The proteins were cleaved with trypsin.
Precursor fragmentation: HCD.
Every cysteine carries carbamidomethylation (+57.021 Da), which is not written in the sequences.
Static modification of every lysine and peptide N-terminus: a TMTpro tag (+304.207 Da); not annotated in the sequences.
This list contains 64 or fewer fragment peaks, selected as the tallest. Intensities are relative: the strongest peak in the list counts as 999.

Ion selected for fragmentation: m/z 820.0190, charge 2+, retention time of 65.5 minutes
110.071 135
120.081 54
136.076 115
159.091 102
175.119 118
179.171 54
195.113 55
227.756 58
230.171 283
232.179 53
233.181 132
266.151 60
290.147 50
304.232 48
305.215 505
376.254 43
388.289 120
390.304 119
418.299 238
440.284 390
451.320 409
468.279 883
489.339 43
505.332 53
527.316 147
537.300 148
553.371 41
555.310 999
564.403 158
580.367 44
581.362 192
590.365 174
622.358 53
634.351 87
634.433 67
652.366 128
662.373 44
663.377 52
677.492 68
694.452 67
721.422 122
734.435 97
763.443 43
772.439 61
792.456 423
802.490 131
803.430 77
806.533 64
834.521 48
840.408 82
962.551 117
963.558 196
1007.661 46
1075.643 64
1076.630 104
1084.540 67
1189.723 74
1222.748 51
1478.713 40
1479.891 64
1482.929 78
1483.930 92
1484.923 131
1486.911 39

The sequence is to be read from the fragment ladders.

With a charge of 2+, the precursor at m/z 820.0190 amounts to 1638.023 Da as a neutral molecule.

Stepping through the y ions from the C-terminus, beginning from water plus a proton (19.018):
y1 451.320: +432.302 = K(+304.21)
y2 564.403: +113.083 = L/I
y3 677.492: +113.089 = L/I
y4 806.533: +129.041 = E
Between the last y ion and the whole peptide (MH+): 832.50 = an unassigned stretch

Starting from a proton (1.007), the b series reads from the N-terminus:
b1 418.299: +417.292 = L/I with the terminal +304.21
b2 505.332: +87.033 = S
b4 734.435: +229.103 = perhaps Q + T (order unknown)
b6 962.551: +228.116 = perhaps D + L/I, or E + V (order unknown)
b7 1075.643: +113.092 = L/I
How far from the last b ion to MH+ minus water? 545.38 = perhaps K(+304.21) + L/I (order unknown)

Given the precursor mass, the b ion at 734.435 and the y ion at 806.533 break bonds that are 99.07 apart: V

So far the sequence reads LS[gap 229.103]VELLK, with masses in place of the unread parts. L = Leu or Ile.

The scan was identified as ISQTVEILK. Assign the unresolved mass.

229.103: QT, 229.106 by calculation
Total: 1638.021 Da calculated, 1638.023 Da from the precursor.

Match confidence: 99%
Annotated peaks: 451.320 -> y1 +K | 564.403 -> y2 +L | 677.492 -> y3 +I | 806.533 -> y4 +E | 418.299 -> b1 +I | 505.332 -> b2 +S | 734.435 -> b4 +QT | 962.551 -> b6 +VE | 1075.643 -> b7 +I | 390.304 -> a1 | 305.215 -> tag ion